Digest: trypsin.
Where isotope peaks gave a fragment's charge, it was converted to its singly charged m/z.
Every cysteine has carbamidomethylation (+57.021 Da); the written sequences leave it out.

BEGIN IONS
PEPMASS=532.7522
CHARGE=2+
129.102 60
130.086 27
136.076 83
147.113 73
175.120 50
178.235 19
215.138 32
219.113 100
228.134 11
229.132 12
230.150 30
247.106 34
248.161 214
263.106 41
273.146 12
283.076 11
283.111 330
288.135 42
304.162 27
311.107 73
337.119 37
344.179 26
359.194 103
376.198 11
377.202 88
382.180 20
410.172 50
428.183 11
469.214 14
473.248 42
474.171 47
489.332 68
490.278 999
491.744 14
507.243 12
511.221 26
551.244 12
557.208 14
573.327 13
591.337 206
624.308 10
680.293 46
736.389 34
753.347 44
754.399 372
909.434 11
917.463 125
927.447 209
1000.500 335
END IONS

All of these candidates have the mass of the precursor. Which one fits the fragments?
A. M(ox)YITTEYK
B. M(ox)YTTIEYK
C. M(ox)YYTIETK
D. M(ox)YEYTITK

(C)
How many b and y ions does each candidate match? 4 for A, 4 for B, 8 for C and 5 for D.

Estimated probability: 99%
Marked peaks:
129.102,y1-H2O
130.086,y1-NH3
136.076,imm Y
147.113,y1
215.138,internal TI
230.150,y2-H2O
247.106,b2-CH4SO
248.161,y2
283.111,a2
311.107,b2
359.194,y3-H2O
377.202,y3
410.172,b3-CH4SO
428.183,internal YYT
474.171,b3
507.243,internal YTIE
511.221,b4-CH4SO
557.208,b4-H2O
573.327,y5-H2O
591.337,y5
624.308,b5-CH4SO
736.389,y6-H2O
753.347,b6-CH4SO
754.399,y6
917.463,y7